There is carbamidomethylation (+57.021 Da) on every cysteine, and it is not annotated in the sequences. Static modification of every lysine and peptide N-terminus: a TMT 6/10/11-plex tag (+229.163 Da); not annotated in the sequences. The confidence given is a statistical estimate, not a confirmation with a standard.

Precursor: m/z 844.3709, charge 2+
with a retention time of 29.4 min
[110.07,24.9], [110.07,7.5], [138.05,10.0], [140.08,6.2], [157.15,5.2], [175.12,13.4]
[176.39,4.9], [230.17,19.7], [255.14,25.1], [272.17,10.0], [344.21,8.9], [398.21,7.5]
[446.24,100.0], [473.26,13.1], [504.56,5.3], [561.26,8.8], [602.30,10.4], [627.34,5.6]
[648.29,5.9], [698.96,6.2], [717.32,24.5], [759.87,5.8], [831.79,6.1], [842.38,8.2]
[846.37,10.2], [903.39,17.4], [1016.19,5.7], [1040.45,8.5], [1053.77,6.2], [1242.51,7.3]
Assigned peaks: 175.12: y1 +R, 272.17: y2 +P, 446.24: y4 +SS, 561.26: y5 +N[Deamidated], 648.29: y6 +S, 842.38: y8 +GH, 344.21: b1 +N, 473.26: b2 +E, 602.30: b3 +E, 717.32: b4 +D, 846.37: b5 +E, 903.39: b6 +G, 1040.45: b7 +H, 1242.51: b9 +SN[Deamidated], 255.14: y2-NH3, 110.07: imm H, 230.17: tag ion
Best hit: NEEDEGHSN[Deamidated]SSPR
Est. probability: 0.99
Modified residues: deamidation on N9 | Molecular formula: C63[13C]4H103N20[15N]O30 | Intensity explained: 79% | Cleavages seen: 11 of 12 | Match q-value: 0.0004 | Protein match: Heterogeneous nuclear ribonucleoprotein D0 (HNRNPD, Q14103) | Location: 73-85 | Organism: Homo sapiens | Precursor neutral mass: 1686.727 Da

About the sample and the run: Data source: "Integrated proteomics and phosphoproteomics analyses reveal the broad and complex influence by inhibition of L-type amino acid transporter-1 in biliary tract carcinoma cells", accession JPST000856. In terms of species, the sample is from Homo sapiens. Proteins were subjected to digestion with trypsin. MS/MS acquired on Q Exactive.